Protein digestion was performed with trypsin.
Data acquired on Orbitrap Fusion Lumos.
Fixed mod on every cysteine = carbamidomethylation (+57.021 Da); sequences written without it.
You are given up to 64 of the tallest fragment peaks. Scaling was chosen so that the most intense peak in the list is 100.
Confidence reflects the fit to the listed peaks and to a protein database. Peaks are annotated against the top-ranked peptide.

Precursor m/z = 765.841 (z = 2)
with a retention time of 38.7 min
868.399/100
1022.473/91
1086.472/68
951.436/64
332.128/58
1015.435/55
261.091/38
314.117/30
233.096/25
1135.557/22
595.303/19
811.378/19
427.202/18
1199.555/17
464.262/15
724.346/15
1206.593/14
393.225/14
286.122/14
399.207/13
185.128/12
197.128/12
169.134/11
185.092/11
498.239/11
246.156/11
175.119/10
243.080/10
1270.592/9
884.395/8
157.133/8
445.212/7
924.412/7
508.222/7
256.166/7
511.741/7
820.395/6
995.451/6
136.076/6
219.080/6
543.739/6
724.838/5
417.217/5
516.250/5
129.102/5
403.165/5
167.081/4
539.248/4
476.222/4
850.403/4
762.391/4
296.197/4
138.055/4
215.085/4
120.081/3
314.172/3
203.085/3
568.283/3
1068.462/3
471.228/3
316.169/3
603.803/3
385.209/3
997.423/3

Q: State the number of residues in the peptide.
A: 14 residues in total.

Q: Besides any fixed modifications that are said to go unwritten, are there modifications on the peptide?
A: Yes. Mods: oxidation on M6.

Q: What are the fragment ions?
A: y1 at 175.119, y2 at 246.156, y3 at 393.225, y4 at 464.262, y5 at 595.303, y6 at 724.346, y7 at 811.378, y8 at 868.399, y9 at 1015.435, y9^2 at 508.222, y10 at 1086.472, y10^2 at 543.739, y11 at 1199.555, y12 at 1270.592, b2 at 261.091, b3 at 332.128, b4 at 445.212, b5 at 516.250, y9-64 at 951.436, y9-18 at 997.423, y9-64^2 at 476.222, y10-64 at 1022.473, y10-18 at 1068.462, y10-64^2 at 511.741, y11-64 at 1135.557, y12-64 at 1206.593, b2-18 at 243.080, b3-18 at 314.117, b4-18 at 427.202, b5-18 at 498.239, a2 at 233.096, a4 at 417.217, internal-AL-28 at 157.133, internal-AL at 185.128, internal-MA at 203.085, internal-AM[Oxidation] at 219.080, internal-ALA at 256.166, internal-MAL at 316.169, imm F at 120.081

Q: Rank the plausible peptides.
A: EMALAM[Oxidation]GSEMAFAR
Est. probability: 0.99

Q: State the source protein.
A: Lysosomal dipeptide transporter MFSD1 (CTM59_02965, A0A2M8TMD5), residues 178 to 191 (other genes whose proteins hold it: 5).